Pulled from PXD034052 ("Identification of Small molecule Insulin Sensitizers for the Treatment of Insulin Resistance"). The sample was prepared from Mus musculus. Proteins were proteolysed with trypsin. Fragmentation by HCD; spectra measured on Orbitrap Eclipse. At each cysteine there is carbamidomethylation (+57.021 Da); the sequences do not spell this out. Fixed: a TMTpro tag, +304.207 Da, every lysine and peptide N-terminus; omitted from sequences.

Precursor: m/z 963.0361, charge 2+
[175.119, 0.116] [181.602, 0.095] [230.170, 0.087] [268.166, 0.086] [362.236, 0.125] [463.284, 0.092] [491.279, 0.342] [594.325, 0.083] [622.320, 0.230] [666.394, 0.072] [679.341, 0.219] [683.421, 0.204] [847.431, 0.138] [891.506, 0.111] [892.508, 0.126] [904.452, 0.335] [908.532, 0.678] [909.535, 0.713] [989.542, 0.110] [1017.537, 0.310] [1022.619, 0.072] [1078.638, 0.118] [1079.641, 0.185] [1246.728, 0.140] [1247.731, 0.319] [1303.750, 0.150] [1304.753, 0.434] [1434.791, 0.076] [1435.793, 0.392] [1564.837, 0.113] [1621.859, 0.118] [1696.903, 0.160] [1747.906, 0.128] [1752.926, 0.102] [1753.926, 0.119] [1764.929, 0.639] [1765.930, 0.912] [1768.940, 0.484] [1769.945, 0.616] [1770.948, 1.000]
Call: GEMGPAGIPGAPGLIGAR, 0.99
Elemental formula: C78[13C]7H142N22[15N]2O24S | Calculated mass: 1924.0525 Da | Matched intensity: 43% | Backbone bonds with an ion: 9 of 17 | Protein's organism: Mus musculus
Assignments:
909.54: y10+i
908.53: y10
491.28: b2
904.45: b7
1017.54: b8
622.32: b3
679.34: b4
683.42: y7
1303.75: y15
1246.73: y14
847.43: b6
892.51: y10-NH3+i
362.24: b1
1078.64: y12
175.12: y1
891.51: y10-NH3
989.54: a8
463.28: a2
268.17: int GIP
594.33: a3
1434.79: y16
666.39: y7-NH3